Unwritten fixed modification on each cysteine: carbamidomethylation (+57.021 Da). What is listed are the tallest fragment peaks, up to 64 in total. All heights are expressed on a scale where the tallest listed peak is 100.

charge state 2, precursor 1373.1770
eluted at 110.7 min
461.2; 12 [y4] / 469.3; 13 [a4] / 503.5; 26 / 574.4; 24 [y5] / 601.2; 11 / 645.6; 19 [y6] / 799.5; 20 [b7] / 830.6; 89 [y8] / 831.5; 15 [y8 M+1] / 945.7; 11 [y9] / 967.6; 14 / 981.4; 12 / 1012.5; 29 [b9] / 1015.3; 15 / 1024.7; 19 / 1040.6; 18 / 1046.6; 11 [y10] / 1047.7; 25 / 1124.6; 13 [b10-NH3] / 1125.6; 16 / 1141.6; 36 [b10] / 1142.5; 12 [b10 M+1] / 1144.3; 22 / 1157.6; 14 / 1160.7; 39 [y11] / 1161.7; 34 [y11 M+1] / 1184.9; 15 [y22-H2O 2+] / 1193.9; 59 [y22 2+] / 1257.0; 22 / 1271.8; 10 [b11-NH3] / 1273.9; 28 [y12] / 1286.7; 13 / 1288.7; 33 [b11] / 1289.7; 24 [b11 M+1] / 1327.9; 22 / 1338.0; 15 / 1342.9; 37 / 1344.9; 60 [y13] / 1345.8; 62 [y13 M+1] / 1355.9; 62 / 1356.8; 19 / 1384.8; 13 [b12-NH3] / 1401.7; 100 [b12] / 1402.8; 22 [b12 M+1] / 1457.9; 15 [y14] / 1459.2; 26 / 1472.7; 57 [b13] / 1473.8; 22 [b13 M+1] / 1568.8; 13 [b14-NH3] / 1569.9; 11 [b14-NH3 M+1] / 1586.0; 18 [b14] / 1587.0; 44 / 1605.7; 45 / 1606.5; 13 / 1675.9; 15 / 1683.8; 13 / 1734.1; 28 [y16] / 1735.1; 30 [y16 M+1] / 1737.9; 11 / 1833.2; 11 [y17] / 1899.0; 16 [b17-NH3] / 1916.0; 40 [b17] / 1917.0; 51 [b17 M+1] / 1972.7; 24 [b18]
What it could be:
1. MIDHGMNNVEFIAINTDGQALNLSK (0.99)
Mods: none; Calculated monoisotopic mass: 2744.3262 Da; Precursor mass error: +4.8 ppm; Intensity explained: 67%; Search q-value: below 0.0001; Neutral mass: 2744.339 Da

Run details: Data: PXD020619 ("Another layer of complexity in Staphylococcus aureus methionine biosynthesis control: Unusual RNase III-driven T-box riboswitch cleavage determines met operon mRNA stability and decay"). Organism of origin: Staphylococcus aureus subsp. aureus str. Newman. The peptides result from digestion with trypsin. Fragmentation mode: CID. MS2 resolution: low (0.5 m/z tolerance).